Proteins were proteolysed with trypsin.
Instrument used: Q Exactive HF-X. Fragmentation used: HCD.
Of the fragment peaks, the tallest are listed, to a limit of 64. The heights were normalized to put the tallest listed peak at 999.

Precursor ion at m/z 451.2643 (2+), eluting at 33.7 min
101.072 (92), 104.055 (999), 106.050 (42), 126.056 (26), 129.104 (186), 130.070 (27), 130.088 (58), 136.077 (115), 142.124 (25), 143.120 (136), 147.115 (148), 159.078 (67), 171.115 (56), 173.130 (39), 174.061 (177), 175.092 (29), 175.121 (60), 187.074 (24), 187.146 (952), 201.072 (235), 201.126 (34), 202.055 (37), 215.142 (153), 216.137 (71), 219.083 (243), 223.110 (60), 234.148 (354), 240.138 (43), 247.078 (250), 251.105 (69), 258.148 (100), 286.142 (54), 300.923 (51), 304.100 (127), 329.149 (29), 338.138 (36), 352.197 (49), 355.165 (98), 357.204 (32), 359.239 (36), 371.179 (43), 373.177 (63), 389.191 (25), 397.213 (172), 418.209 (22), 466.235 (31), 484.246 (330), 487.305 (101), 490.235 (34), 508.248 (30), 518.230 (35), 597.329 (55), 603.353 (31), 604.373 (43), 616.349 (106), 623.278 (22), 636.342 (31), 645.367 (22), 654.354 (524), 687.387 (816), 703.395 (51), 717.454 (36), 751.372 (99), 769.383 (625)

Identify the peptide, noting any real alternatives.
TIAEQALR, probability 0.99

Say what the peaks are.
175.12 y1 +R; 487.31 y4 +QAL; 616.35 y5 +E; 687.39 y6 +A; 215.14 b2 +TI; 397.21 b4-H2O; 187.15 a2; 329.15 int. AEQ; 101.07 immonium Q